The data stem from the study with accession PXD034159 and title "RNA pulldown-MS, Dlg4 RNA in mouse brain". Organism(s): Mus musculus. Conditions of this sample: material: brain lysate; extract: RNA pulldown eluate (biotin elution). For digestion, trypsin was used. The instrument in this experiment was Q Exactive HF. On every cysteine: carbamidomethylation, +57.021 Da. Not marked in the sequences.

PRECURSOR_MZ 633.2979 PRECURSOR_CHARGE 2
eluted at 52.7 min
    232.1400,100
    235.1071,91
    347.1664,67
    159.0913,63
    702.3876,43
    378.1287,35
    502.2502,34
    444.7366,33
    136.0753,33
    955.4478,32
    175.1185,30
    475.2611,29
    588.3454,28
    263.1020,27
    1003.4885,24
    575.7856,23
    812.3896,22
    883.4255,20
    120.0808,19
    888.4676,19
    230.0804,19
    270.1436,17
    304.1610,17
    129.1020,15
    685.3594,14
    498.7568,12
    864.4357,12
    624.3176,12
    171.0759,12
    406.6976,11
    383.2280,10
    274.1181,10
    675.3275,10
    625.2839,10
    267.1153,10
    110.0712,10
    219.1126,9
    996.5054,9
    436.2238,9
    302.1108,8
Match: DFDWNLKN[Deamidated]GR [0.99]
Modified residues: deamidation on N8; Elemental formula: C56H80N16O18; Theoretical neutral mass: 1264.5837 Da; Mass error: -1.9 ppm; Intensity explained: 70%; Bond coverage: 9 of 9; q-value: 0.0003; Observed mass: 1264.581 Da; Order taken from the database: none
Marked peaks: 120.0808 imm F, 159.0913 imm W, 175.1185 y1+, 232.1400 y2+, 235.1071 a2+, 263.1020 b2+, 274.1181 internal DW-CO, 302.1108 internal DW, 347.1664 y3+, 378.1287 b3+, 436.2238 y7-NH3++, 444.7366 y7++, 475.2611 y4+, 502.2502 y8++, 575.7856 y9++, 588.3454 y5+, 685.3594 y6-NH3+, 702.3876 y6+, 888.4676 y7+, 1003.4885 y8+